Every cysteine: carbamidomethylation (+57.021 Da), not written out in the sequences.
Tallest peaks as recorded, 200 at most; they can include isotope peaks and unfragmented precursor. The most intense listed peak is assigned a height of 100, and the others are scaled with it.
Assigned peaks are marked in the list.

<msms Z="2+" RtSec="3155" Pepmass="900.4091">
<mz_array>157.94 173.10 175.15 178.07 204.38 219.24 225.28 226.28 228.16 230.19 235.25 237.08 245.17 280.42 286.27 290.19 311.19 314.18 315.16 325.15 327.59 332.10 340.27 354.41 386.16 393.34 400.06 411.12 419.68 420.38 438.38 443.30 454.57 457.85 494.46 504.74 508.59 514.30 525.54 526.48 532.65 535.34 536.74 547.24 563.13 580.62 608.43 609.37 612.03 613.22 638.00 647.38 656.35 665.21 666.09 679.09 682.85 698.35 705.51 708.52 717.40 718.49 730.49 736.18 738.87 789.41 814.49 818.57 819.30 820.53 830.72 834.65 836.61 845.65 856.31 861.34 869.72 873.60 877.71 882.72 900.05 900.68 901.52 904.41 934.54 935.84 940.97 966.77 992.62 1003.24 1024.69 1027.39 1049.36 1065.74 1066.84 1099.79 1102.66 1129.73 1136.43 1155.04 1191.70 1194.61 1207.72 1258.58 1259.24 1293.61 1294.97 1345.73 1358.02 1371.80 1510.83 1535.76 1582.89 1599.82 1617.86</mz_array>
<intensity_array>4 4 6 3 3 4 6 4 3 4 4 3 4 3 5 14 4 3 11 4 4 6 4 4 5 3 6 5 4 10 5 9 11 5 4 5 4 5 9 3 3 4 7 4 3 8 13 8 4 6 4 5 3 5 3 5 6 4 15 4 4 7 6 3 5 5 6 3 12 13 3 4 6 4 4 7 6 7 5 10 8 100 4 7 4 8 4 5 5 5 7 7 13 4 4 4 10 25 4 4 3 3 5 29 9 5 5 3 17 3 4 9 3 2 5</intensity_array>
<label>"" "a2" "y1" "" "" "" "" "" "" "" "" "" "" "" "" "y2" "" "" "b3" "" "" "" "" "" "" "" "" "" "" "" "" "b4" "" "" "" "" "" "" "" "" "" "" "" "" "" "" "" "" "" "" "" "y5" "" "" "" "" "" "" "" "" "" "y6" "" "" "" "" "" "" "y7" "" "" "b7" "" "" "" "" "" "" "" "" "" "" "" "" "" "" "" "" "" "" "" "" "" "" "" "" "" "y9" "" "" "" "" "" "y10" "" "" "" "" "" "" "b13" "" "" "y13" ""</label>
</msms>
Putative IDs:
- VTNQVEYM(ox)TADIEDR (99%)
PTMs: oxidation on M8
Elemental formula: C74H118N20O30S
Calculated mass: 1798.8043 Da
Intensity explained: 17%
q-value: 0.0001
Organism: Deinococcus radiodurans
Residues the ladder does not order: V1-T2, D11-E13

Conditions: For digestion, trypsin was used. Fragmentation was carried out by HCD. Fragment masses are of low resolution, good to about 0.5 m/z.